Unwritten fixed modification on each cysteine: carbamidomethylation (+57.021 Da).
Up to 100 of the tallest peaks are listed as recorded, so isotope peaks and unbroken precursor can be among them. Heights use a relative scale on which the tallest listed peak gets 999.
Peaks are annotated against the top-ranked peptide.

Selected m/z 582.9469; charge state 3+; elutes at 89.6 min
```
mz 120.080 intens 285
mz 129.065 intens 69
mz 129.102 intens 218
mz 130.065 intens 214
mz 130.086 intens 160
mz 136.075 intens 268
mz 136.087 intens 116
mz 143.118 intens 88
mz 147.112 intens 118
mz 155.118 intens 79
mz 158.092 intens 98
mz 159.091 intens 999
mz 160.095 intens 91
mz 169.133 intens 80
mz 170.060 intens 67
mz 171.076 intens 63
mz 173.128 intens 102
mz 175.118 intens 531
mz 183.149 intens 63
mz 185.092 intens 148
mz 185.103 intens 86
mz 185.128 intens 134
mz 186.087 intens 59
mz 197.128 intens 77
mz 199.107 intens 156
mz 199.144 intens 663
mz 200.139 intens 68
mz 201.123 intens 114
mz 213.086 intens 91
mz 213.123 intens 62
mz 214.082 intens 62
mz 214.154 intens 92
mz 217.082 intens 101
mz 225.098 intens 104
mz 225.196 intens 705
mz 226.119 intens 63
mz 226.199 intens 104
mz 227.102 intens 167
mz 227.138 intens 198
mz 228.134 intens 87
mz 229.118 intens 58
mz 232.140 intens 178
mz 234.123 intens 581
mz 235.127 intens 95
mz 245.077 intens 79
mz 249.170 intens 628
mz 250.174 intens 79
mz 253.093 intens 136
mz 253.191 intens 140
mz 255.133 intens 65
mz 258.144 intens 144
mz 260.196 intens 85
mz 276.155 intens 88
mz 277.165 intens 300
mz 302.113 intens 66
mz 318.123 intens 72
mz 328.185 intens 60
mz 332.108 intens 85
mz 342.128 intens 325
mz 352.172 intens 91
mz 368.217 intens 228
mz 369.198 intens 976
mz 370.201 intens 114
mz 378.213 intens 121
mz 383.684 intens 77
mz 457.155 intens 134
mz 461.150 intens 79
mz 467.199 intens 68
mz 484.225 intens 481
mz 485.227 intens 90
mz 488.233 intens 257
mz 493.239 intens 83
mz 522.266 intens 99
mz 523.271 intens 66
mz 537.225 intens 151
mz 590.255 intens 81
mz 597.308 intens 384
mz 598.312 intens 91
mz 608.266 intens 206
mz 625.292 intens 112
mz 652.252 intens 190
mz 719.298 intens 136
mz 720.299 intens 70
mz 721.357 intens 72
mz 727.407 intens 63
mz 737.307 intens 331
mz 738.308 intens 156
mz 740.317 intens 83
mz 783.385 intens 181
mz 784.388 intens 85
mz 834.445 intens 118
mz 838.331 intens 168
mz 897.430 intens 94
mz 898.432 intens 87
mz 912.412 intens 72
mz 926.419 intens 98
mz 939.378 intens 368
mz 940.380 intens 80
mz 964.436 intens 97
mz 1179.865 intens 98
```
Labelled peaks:
mz,ion
175.118,y1 +R
232.140,y2 +G
369.198,y3 +H
185.103,y3²⁺
484.225,y4 +D
597.308,y5 +L
783.385,y6 +W
897.430,y7 +N
277.165,b2 +[Delta:H(2)C(2)]-LH
378.213,b3 +T
493.239,b4 +D
608.266,b5 +D
737.307,b6 +E
964.436,b8 +LN
158.092,y1-NH3
352.172,y3-NH3
467.199,y4-NH3
383.684,y6-NH3²⁺
590.255,b5-H2O
719.298,b6-H2O
249.170,a2
332.108,int. TDD
461.150,int. TDDE
159.091,immonium W
160.095,immonium W iso1
250.174,a2 iso1
370.201,y3 iso1
485.227,y4 iso1
598.312,y5 iso1
720.299,b6-H2O iso1
738.308,b6 iso1
784.388,y6 iso1
898.432,y7 iso1
Sequence: [Delta:H(2)C(2)]-LHTDDELNWLDHGR
Probability: 0.90
PTMs: an acetaldehyde adduct on the N-terminus
Precursor mass error: +3.8 ppm
Explained intensity: 43%
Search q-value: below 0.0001
Source protein: Talin-1 (TLN1, Q9Y490)
Protein positions: 165-178
Species: Homo sapiens
Order not shown by the fragments: L1-H2

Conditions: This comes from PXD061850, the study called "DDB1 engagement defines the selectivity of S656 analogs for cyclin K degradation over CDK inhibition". The specimen is from Homo sapiens. Digestion of the proteins employed trypsin. Acquisition details: instrument Q Exactive HF, fragmentation HCD.